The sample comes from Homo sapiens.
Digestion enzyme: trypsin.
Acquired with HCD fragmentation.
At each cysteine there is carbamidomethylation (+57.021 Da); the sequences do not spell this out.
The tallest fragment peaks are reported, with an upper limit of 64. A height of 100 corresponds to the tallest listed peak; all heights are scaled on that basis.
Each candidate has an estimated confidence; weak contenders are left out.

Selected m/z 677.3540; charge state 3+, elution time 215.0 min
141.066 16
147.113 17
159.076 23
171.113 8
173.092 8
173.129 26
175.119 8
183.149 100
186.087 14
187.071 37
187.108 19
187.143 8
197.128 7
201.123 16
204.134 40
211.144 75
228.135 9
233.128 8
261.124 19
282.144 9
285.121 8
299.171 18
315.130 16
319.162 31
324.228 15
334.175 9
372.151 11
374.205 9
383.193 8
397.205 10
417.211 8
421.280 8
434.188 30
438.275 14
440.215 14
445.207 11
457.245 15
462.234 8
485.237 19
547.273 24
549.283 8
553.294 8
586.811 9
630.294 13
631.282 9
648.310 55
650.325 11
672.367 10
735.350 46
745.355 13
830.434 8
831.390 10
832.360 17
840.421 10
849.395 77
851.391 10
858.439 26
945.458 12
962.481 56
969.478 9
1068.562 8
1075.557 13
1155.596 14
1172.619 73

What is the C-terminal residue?
K, that is, lysine.

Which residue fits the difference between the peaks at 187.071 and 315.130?
Measured gap 128.059 versus residue mass 128.059: a match to glutamine (Q).

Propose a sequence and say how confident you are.
GEQGLYPLPLLNSTLDDGK
Confidence in the match: 99%

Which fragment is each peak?
* 147.113 = y1
* 159.076 = a2
* 171.113 = internal GL
* 183.149 = internal PL-CO
* 186.087 = internal QG
* 187.071 = b2
* 187.108 = y2-NH3
* 204.134 = y2
* 211.144 = internal PL
* 228.135 = internal LN
* 233.128 = internal YP-CO
* 261.124 = internal YP
* 299.171 = internal QGL
* 315.130 = b3
* 319.162 = y3
* 324.228 = internal LPL
* 334.175 = internal GLY
* 372.151 = b4
* 374.205 = internal LYP
* 421.280 = internal PLPL
* 434.188 = y4
* 438.275 = internal PLLN
* 462.234 = internal QGLY
* 485.237 = b5
* 547.273 = y5
* 586.811 = y11^2
* 630.294 = b6-H2O
* 631.282 = b6-NH3
* 735.350 = y7
* 745.355 = b7
* 831.390 = y8-H2O
* 832.360 = y8-NH3
* 840.421 = b8-H2O
* 849.395 = y8
* 858.439 = b8
* 945.458 = y9-NH3
* 962.481 = y9
* 1068.562 = b10
* 1075.557 = y10
* 1155.596 = y11-NH3
* 1172.619 = y11

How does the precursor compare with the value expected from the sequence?
The error is +1.7 ppm, given a calculated m/z of 677.3529.

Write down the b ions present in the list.
b2, b3, b4, b5, b7, b8 and b10.

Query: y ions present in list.
y1, y2, y3, y4, y5, y7, y8, y9, y10 and y11.

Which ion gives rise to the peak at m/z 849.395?
Ion: y8. m/z: 849.395. Corresponds to the last 8 residues (NSTLDDGK), charge 1+.